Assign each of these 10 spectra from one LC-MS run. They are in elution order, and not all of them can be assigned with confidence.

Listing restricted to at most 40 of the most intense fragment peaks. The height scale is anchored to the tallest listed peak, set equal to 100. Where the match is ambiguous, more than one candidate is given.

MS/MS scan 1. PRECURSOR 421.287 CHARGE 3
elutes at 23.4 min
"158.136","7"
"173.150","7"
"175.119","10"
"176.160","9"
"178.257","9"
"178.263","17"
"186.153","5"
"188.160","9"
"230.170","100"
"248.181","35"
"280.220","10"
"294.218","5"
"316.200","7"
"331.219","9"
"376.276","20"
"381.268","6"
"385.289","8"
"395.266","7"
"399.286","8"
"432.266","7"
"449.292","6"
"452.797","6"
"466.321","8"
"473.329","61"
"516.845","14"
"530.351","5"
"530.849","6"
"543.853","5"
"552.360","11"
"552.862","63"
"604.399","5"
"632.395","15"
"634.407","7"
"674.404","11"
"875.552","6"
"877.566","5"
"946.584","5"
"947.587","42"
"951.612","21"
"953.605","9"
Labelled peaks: no ion series assigned
Best candidate: no reliable match

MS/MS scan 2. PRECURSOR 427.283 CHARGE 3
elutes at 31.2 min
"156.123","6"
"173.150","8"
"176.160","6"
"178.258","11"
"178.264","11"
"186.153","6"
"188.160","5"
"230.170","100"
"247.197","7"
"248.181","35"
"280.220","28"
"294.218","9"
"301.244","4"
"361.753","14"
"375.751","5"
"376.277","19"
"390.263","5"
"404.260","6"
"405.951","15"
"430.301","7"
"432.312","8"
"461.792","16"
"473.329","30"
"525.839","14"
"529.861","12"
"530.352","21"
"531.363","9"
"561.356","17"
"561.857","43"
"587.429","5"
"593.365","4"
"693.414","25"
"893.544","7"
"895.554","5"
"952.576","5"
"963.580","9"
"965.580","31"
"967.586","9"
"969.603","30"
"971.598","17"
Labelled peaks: no ion series assigned
Best candidate: no peptide assigned

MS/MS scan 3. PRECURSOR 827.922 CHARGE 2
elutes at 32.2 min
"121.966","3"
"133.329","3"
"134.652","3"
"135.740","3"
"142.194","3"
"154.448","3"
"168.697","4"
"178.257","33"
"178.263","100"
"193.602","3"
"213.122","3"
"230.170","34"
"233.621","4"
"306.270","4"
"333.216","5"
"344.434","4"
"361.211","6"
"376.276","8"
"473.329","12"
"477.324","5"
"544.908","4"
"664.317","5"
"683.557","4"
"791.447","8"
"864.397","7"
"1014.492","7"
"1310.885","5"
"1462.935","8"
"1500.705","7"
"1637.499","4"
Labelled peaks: {"376.276": "y1", "477.324": "y2", "791.447": "y5", "361.211": "b1", "664.317": "b4", "864.397": "b6", "333.216": "a1", "230.170": "cleaved tag"}
Best candidate: [TMT6plex]-MSESAEGQETK[TMT6plex], probability 90%
Molecular formula: C62[13C]8H117N15[15N]2O26S | Theoretical neutral mass: 1653.8285 Da | Share of listed intensity explained: 26% | Bond coverage: 5 of 10 | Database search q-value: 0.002

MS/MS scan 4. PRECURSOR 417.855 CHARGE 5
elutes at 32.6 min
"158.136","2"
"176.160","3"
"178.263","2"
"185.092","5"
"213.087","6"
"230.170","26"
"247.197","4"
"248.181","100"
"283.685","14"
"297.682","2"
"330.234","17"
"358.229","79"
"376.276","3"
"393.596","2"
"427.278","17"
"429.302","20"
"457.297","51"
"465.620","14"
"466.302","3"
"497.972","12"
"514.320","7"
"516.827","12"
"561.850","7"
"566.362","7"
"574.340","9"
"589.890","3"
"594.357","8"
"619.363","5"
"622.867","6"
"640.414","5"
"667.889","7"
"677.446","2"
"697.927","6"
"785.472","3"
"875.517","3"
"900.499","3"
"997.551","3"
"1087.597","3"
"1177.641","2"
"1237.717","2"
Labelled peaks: no ion series assigned
Best candidate: none found

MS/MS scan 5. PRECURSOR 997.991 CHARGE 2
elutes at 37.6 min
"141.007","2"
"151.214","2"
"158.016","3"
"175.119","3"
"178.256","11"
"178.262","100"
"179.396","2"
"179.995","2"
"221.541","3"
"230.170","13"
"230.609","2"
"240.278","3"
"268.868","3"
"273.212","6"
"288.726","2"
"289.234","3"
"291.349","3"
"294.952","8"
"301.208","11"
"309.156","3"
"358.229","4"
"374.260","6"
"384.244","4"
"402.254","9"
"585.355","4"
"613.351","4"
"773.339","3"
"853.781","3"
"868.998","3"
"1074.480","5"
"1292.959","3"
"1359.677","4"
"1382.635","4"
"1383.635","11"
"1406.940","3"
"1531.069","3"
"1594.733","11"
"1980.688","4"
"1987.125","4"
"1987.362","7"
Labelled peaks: {"175.119": "y1", "1074.480": "y9", "1382.635": "y12", "301.208": "b1", "402.254": "b2", "613.351": "b4", "384.244": "b2-H2O", "273.212": "a1", "374.260": "a2", "585.355": "a4", "230.170": "cleaved tag"}
Best candidate: [TMT6plex]-ATPNPPNPSGQC[Carbamidomethyl]PIC[Carbamidomethyl]R, probability 85%; another sequence or form, probability 15%
Molecular formula: C80[13C]4H136N25[15N]O26S2 | Theoretical neutral mass: 1993.9665 Da | Share of listed intensity explained: 24% | Bond coverage: 5 of 15 | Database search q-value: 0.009

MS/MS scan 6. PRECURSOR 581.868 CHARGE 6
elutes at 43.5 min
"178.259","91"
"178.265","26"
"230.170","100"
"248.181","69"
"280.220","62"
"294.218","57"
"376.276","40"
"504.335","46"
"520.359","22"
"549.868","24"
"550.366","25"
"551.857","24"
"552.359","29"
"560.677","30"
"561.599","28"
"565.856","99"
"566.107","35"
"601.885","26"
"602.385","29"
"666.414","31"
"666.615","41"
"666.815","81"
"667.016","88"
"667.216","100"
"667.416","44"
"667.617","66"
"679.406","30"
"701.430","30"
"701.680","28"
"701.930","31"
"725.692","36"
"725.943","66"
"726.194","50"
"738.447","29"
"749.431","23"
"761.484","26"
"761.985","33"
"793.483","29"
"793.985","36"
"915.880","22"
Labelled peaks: {"376.276": "y1", "601.885": "y6^2", "679.406": "y14^3", "294.218": "b1^2", "230.170": "cleaved tag", "602.385": "y6^2+i"}
Best candidate: [TMT6plex]-K[TMT6plex]PPLAQK[TMT6plex]PSIAPRPDNQLNK[TMT6plex]K[TMT6plex], probability 60%; another sequence or form, probability 40%

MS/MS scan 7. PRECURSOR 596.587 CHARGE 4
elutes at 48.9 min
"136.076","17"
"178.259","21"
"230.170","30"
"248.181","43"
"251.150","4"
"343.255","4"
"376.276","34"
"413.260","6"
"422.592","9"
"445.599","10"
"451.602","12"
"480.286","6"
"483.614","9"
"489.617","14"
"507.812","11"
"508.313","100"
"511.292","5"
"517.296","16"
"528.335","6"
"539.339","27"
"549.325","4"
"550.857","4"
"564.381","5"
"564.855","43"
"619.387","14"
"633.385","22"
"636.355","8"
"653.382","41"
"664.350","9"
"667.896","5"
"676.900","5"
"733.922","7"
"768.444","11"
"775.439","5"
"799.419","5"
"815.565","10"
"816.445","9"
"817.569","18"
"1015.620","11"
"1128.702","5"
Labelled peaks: no ion series assigned
Best candidate: not identified

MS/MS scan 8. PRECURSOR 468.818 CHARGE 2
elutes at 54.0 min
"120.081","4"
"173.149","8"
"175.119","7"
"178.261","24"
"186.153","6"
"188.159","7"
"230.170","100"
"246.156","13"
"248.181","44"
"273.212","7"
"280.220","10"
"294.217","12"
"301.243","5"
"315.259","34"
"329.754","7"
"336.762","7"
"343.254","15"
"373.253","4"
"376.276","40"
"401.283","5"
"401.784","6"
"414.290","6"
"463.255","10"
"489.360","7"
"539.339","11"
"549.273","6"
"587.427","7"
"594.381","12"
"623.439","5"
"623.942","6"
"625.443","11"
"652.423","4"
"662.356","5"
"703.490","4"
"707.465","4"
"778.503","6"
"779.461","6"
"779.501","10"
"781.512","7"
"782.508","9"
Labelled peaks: no ion series assigned
Best candidate: unknown

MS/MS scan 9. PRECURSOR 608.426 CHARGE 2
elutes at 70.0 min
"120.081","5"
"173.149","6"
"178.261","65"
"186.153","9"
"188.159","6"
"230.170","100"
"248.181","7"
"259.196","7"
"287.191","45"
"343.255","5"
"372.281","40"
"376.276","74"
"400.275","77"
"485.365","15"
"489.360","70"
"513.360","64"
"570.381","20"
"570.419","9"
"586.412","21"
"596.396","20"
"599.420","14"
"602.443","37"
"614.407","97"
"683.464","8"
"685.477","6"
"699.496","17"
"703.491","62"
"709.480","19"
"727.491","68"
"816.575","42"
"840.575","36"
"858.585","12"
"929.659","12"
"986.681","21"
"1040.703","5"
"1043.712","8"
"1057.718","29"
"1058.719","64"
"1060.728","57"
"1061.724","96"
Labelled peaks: {"376.276": "y1", "489.360": "y2", "602.443": "y3", "703.491": "y4", "816.575": "y5", "929.659": "y6", "287.191": "b1", "400.275": "b2", "513.360": "b3", "614.407": "b4", "727.491": "b5", "840.575": "b6", "685.477": "y4-H2O", "596.396": "b4-H2O", "709.480": "b5-H2O", "259.196": "a1", "372.281": "a2", "485.365": "a3", "586.412": "a4", "699.496": "a5", "599.420": "precursor-H2O^2", "230.170": "cleaved tag"}
Best candidate: [TMT6plex]-GLLTILK[TMT6plex], probability 65%; [TMT6plex]-GLLTLLK[TMT6plex], probability 25%

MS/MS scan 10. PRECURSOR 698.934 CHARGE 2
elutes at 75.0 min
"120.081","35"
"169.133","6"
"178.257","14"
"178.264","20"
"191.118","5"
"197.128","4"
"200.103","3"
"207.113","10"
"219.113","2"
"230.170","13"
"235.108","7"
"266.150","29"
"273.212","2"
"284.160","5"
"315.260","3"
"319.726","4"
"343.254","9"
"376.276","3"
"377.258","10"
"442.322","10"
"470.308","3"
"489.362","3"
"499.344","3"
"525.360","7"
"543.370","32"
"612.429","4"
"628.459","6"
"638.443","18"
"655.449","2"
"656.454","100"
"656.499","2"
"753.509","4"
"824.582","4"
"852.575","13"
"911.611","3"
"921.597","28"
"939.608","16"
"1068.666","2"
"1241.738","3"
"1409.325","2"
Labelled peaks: no ion series assigned
Best candidate: unidentified

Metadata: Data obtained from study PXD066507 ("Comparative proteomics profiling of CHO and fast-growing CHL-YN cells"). The sample was prepared from Cricetulus griseus. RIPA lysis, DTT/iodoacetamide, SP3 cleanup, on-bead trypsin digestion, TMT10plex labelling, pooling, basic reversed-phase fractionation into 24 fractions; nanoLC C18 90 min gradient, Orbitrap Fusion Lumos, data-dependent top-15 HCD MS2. Experimental condition: tmt channels: CHO-K1-IgG cells, CHL-YN-IgG cells, lung tissue (triplicates); fraction: 23. Cleavage enzyme: trypsin. MS/MS on Orbitrap Fusion Lumos, fragmentation by HCD.